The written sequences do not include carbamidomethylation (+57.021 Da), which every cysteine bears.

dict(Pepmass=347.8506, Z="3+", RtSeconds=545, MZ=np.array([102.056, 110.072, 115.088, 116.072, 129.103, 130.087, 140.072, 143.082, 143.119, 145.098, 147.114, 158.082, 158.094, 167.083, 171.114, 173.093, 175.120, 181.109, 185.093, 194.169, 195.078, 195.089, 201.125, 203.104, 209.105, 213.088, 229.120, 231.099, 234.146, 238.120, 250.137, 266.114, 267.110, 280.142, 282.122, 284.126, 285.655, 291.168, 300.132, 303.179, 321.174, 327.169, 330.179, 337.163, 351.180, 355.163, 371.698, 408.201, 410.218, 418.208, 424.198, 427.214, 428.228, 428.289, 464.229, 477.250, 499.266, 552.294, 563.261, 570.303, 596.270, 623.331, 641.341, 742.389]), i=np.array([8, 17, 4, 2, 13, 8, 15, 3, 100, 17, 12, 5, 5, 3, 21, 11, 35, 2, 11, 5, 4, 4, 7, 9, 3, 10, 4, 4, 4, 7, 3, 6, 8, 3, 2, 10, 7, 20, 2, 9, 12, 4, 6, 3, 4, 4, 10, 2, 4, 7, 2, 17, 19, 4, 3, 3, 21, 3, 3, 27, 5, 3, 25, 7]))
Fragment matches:
mz,ion
143.119,a2
570.303,y6
641.341,y7
499.266,y5
171.114,b2
291.168,y3
428.228,y4
145.098,internal TA-CO
427.214,y9-H2O 2+
110.072,imm H
129.103,y1-H2O
147.114,y1
321.174,y7 2+
173.093,internal TA
213.088,internal ET-H2O
371.698,y8 2+
203.104,internal ET-CO
130.087,y1-NH3
102.056,imm E
285.655,y6 2+
742.389,y8
201.125,internal VE-CO
115.088,internal AA-CO
351.180,internal AAAH
234.146,y2
195.089,internal HG
410.218,y4-H2O
231.099,internal ET
229.120,internal VE
209.105,internal AH
280.142,internal AAH
250.137,y5 2+
623.331,y7-H2O
143.082,internal AA
552.294,y6-H2O
337.163,internal AAHG
282.122,internal HGS
181.109,internal AH-CO
Call: AVETAAAHGSK (very strong)
Elemental formula: C43H72N14O16; Calculated monoisotopic mass: 1040.5251 Da; Precursor mass error: +4.7 ppm; Bond coverage: 9 of 10; Source protein: Protein-glutamine gamma-glutamyltransferase K (TGM1, P22735); Protein positions: 556-566

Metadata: Species sampled: Homo sapiens. Sample conditions: material: saliva; clinical group: healthy. Enzyme used for proteolysis: trypsin. The data were collected using HCD fragmentation.